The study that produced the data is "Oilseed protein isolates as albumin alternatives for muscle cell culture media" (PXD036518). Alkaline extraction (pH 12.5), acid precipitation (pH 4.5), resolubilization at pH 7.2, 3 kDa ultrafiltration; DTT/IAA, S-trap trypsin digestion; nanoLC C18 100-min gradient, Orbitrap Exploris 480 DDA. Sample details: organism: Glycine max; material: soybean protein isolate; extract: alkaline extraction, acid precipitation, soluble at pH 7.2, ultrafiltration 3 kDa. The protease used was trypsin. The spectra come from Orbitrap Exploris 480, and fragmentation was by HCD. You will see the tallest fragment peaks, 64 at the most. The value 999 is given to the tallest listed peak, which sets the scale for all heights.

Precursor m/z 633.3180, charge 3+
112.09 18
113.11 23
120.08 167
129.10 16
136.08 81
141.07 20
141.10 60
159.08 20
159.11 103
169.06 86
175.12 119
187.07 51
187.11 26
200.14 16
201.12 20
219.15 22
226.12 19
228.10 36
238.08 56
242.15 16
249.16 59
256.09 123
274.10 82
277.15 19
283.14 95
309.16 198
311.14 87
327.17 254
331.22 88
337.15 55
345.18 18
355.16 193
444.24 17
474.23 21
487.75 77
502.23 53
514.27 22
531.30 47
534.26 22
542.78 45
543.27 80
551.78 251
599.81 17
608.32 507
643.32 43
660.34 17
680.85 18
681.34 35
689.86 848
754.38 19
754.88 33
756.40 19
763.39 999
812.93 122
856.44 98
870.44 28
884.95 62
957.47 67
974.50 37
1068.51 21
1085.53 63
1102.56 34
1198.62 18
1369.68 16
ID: EGSVFYIQSNLEAERR (prob. 99%)
Mods: none
Chemical formula: C82H128N24O28
Calculated mass: 1896.9330 Da
Error: -0.4 ppm
Residues whose order the peaks leave open: N10-L11, A13-E14
Ions assigned: y12(2+) (763.39), y11(2+) (689.86), y10(2+) (608.32), y9(2+) (551.78), b4-H2O (355.16), imm. F (120.08), b3-H2O (256.09), y13(2+) (812.93), y1 (175.12), int SV-CO (159.11), y14(2+) (856.44), int FY-CO (283.14), y2 (331.22), int FY (311.14), b2-H2O (169.06), b3 (274.10), imm. Y (136.08), y9-NH3(2+) (543.27), y8(2+) (487.75), y8-NH3 (957.47), y9-NH3 (1085.53), y15(2+) (884.95), int YI-CO (249.16), b5-H2O (502.23), b2 (187.07), y4 (531.30), y9-H2O(2+) (542.78), y5-NH3 (643.32), y8 (974.50), y11-NH3(2+) (681.34), y9 (1102.56), y12-NH3(2+) (754.88), y7-NH3 (870.44), int SV (187.11), y4-NH3 (514.27), a2 (159.08), y12-H2O(2+) (754.38), int YI (277.15), y6-NH3 (756.40), imm. R-NH3 (112.09), y10-NH3 (1198.62), y11-H2O(2+) (680.85), y7(2+) (444.24), y5 (660.34), y10-NH3(2+) (599.81), int IQ (242.15)